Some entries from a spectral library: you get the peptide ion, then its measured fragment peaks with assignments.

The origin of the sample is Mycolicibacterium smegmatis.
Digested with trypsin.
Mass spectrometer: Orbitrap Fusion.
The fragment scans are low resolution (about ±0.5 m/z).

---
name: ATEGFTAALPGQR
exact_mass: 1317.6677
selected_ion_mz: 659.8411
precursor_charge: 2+
mass_to_charge: [129.12,130.15,136.03,145.17,147.15,155.09,157.05,159.09,169.12,173.11,175.11,183.15,185.16,187.14,199.13,201.17,228.23,229.17,244.14,272.03,283.21,284.39,288.16,338.21,341.15,353.25,359.16,391.24,417.25,430.29,440.23,457.27,458.44,461.24,478.22,488.18,504.45,506.57,539.22,545.43,570.26,607.35,614.44,641.46,642.31,645.61,654.72,711.00,712.50,713.44,715.33,716.62,783.54,797.13,813.57,814.55,840.42,854.52,866.45,879.32,960.58,1017.59,1077.71,1146.65]
rel: [66,27,36,20,15,23,18,28,13,51,66,20,39,31,15,42,16,17,14,16,18,17,32,18,16,14,13,15,15,14,35,92,26,20,15,21,18,37,18,16,32,15,16,73,20,23,41,18,62,17,20,13,13,23,100,23,19,13,16,13,21,44,13,17]
label: [null,null,null,"a2",null,"b2-H2O","y1-H2O",null,null,"b2","y1",null,null,null,null,null,null,null,null,null,null,null,null,null,"b4-H2O",null,"b4",null,null,null,null,"y4","y4 isotope",null,"a5","b5-H2O",null,null,null,null,"y5","b6",null,"y6","y6 isotope",null,null,null,"y7","y7 isotope",null,null,null,null,"y8","y8 isotope",null,null,null,null,"y9","y10",null,"y11"]
How sure: very strong

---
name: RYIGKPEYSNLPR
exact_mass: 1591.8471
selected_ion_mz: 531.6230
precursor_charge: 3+
mass_to_charge: [129.12,130.05,136.10,140.19,157.11,175.08,186.17,187.28,199.11,203.18,226.06,227.14,228.12,233.15,249.04,255.19,261.07,272.22,275.17,303.02,320.21,328.58,342.32,344.37,358.22,358.87,390.23,405.40,408.56,413.98,422.92,433.28,488.40,490.37,491.35,499.40,507.32,508.28,526.04,586.34,587.45,596.52,601.36,602.40,618.39,619.45,620.21,661.89,719.40,729.44,732.38,747.47,749.52,750.49,781.44,816.46,844.60,860.47,861.47,878.46,879.53,975.52,976.51,977.44]
rel: [45,5,20,5,12,17,16,7,27,9,5,42,5,9,5,23,7,29,11,6,8,6,7,9,23,7,9,14,12,12,13,12,48,65,11,27,41,11,23,74,18,13,24,7,85,27,5,4,6,5,8,6,100,21,7,5,8,6,5,48,18,38,14,6]
label: ["a1",null,"Imm-Y",null,"y1-H2O","y1",null,null,null,null,null,null,null,null,null,"y2-NH3",null,"y2",null,null,"b2",null,null,null,"b6++",null,null,null,null,"b7-H2O++","b7++","b3","y8++","b4","b4 isotope","y4",null,null,"precursor-H2O+++","y5","y5 isotope",null,"b5-NH3","b5-NH3 isotope","b5","b5 isotope",null,null,null,null,"y6-NH3",null,"y6","y6 isotope",null,null,"b7","y7-H2O",null,"y7","y7 isotope","y8","y8 isotope",null]
How sure: very strong